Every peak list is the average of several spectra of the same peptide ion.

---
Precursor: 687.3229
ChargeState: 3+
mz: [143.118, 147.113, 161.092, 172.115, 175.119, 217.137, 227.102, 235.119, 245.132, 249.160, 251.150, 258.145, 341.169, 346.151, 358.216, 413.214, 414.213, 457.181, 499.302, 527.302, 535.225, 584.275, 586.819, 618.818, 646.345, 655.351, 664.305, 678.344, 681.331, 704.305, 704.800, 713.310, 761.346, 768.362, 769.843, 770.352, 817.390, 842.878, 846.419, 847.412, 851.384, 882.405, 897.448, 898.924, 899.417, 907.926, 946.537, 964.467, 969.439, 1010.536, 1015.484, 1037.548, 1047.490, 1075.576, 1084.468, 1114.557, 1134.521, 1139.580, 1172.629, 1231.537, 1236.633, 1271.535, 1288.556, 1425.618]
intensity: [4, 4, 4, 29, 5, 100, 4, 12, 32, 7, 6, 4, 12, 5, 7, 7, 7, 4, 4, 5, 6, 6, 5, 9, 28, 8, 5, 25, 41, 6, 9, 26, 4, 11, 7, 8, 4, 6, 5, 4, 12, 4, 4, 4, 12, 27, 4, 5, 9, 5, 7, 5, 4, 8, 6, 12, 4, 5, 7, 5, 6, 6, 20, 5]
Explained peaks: {"y1": 147.113, "y3": 413.214, "y5": 584.275, "y6": 681.331, "y6(2+)": 341.169, "y7": 768.362, "y14(2+)": 770.352, "b2": 245.132, "b3": 358.216, "y2-H2O": 258.145, "y6-NH3": 664.305, "y12-H2O": 1271.535, "y13-H2O(2+)": 704.800, "y14-H2O(2+)": 761.346, "y15-H2O(2+)": 842.878, "y16-H2O(2+)": 899.417, "a2": 217.137, "LH internal": 251.150, "YLH internal": 414.213, "HGFD internal": 457.181, "IYLH internal": 527.302, "PGNHE internal": 535.225}
Peptide candidates:
1. MIIYLHGFDSN(deam)SPGNHEK (prob. 90%)
Mods: deamidation on N11 | Elemental formula: C91H134N24O29S | Calculated mass: 2058.9469 Da | Explained intensity: 45% | Source protein: UPF0227 protein YcfP (ycfP, P0A8E1) | Taxon: Escherichia coli | Residues whose order the peaks leave open: M1-I2, L5-N11, G14-N15, H16-E17

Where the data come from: Derived from Escherichia coli. For these spectra the fragmentation method was HCD.